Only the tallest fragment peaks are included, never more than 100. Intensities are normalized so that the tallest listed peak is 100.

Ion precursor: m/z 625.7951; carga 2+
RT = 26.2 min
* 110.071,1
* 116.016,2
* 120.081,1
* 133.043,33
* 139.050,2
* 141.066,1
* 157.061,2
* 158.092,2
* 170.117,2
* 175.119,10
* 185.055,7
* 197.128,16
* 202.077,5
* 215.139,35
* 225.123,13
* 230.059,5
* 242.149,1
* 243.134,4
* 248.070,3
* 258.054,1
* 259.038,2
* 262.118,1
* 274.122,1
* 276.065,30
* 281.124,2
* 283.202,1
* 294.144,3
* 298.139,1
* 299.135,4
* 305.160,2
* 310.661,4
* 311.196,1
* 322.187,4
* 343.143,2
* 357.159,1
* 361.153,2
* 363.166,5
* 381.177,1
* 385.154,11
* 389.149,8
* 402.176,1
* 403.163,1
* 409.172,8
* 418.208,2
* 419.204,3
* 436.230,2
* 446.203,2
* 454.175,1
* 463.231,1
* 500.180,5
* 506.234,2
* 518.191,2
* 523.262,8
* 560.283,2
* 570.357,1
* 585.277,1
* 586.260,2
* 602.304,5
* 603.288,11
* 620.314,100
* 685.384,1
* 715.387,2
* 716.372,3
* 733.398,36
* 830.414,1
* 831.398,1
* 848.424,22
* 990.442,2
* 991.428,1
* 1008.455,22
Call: ELC[Carbamidomethyl]DLPSNFR (99%)
Mods: carbamidomethylation on C3
Molecular formula: C53H83N15O18S
Theoretical neutral mass: 1249.5761 Da
Intensity explained: 82%
Bond coverage: 8 of 9
Residues whose order the peaks leave open: E1-L2
Labelled peaks: 120.081 F immonium; 133.043 C(cam) immonium; 158.092 y1-NH3; 175.119 y1; 215.139 a2; 225.123 b2-H2O; 243.134 b2; 248.070 internal C[Carbamidomethyl]D-CO; 262.118 internal NF; 274.122 internal LC[Carbamidomethyl]; 276.065 internal C[Carbamidomethyl]D; 281.124 internal PSN-H2O; 299.135 internal PSN; 305.160 y2-NH3; 310.661 y5²⁺; 322.187 y2; 385.154 b3-H2O; 389.149 internal LC[Carbamidomethyl]D; 403.163 b3; 419.204 y3-NH3; 436.230 y3; 446.203 internal PSNF; 500.180 b4-H2O; 506.234 y4-NH3; 518.191 b4; 523.262 y4; 602.304 y5-H2O; 603.288 y5-NH3; 620.314 y5; 715.387 y6-H2O; 716.372 y6-NH3; 733.398 y6; 830.414 y7-H2O; 831.398 y7-NH3; 848.424 y7; 990.442 y8-H2O; 991.428 y8-NH3; 1008.455 y8

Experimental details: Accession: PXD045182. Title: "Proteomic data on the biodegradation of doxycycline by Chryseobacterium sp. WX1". The sample analysed here came from Chryseobacterium sp. P567. Experimental condition: strain: WX1; material: cells; time: 24 h; medium: doxycycline degradation medium. The sample was digested using trypsin. Spectra were recorded on Orbitrap Exploris 480 using HCD fragmentation.